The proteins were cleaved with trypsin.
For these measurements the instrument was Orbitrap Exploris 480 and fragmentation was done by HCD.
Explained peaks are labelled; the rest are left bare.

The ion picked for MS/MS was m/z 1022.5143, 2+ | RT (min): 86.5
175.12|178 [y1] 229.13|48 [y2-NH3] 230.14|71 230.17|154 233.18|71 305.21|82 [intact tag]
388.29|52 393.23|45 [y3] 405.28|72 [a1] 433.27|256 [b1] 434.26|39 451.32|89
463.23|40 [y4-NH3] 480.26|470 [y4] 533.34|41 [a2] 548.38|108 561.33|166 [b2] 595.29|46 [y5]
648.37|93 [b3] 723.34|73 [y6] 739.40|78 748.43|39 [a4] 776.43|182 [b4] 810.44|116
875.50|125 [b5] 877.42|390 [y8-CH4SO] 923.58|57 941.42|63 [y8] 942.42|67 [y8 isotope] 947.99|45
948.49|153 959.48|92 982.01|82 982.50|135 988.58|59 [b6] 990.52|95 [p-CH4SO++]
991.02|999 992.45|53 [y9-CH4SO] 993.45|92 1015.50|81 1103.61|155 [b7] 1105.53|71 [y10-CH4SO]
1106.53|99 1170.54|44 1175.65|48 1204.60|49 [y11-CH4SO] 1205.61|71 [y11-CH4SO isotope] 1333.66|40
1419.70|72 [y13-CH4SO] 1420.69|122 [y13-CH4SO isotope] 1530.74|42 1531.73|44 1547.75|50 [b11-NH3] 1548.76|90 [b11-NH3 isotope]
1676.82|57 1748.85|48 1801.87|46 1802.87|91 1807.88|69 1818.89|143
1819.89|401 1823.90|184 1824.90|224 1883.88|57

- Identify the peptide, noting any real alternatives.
  - (tmtpro)-QQSQVLDAM(ox)QDSFAR 99%

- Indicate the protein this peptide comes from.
  Clusterin (Clu, Q06890), residues 167 to 181.

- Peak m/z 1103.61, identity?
  m/z 1103.61 = b7; the first 7 residues (QQSQVLD), charge 1+.

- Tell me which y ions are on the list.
  y1, y3, y4, y5, y6 and y8.

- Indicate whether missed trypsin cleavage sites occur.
  Count: 0.